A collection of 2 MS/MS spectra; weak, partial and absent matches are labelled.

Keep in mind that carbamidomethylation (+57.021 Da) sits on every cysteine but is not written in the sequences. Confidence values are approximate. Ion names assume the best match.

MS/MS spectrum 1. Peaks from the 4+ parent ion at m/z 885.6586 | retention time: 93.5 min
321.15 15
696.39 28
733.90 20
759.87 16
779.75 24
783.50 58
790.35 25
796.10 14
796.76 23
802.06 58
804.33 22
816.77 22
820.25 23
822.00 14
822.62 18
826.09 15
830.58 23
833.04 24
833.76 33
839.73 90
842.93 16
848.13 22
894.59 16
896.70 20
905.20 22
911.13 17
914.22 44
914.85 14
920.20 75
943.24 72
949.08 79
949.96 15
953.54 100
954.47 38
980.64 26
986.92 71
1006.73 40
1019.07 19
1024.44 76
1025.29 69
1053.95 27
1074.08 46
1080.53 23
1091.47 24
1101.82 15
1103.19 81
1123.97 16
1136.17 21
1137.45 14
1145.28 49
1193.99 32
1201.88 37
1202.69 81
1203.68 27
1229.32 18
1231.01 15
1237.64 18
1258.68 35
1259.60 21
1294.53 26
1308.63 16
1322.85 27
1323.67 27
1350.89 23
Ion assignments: 321.15 is y3; 696.39 is y6; 783.50 is y7; 802.06 is b21+++; 839.73 is b22+++; 848.13 is y23+++; 896.70 is y8; 920.20 is b25+++; 949.08 is b26+++; 953.54 is y9; 954.47 is y9 iso1; 986.92 is b27+++; 1024.44 is y10; 1074.08 is b29+++; 1103.19 is b30+++; 1136.17 is b20-H2O++; 1145.28 is b20++; 1201.88 is b21++; 1258.68 is b22++; 1294.53 is b23++; 1322.85 is b24++
Rank 1: LSNDMMGSYAEM(ox)KFDHTNSLNIAGLSLDFSSK
Estimated confidence: tentative, 40%
Could also be: LSNDMM(ox)GSYAEMKFDHTNSLNIAGLSLDFSSK (doubtful, 25%); LSNDM(ox)MGSYAEMKFDHTNSLNIAGLSLDFSSK (doubtful, 25%)
The site of the modification is ambiguous.
Organism: Homo sapiens

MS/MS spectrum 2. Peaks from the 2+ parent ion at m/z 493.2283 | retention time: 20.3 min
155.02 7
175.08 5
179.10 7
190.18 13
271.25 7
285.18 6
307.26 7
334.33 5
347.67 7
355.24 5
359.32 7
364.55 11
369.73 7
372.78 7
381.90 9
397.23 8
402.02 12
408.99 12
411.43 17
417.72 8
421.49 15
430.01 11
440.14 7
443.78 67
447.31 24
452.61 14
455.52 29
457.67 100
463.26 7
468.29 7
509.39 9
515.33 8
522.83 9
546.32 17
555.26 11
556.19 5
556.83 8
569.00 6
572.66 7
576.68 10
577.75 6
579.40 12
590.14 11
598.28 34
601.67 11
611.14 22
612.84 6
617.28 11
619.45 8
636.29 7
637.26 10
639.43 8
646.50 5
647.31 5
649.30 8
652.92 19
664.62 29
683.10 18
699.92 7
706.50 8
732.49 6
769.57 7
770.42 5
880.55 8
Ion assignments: nothing assigned
Rank 1: not identified

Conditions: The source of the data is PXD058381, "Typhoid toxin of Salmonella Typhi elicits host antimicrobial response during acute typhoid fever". This one is from Homo sapiens. Plasma proteomics of human participants challenged with wild-type toxigenic or toxin-negative Salmonella Typhi, compared with uninfected baseline samples. The study asks which host proteins are released in response to typhoid toxin during bacteraemia. The sample: material: blood plasma, immunodepleted of 14 abundant proteins. Peptides were produced with trypsin as the protease. For these measurements the instrument was LTQ Orbitrap Elite and fragmentation was done by CID. The fragment scans are low resolution (about ±0.5 m/z).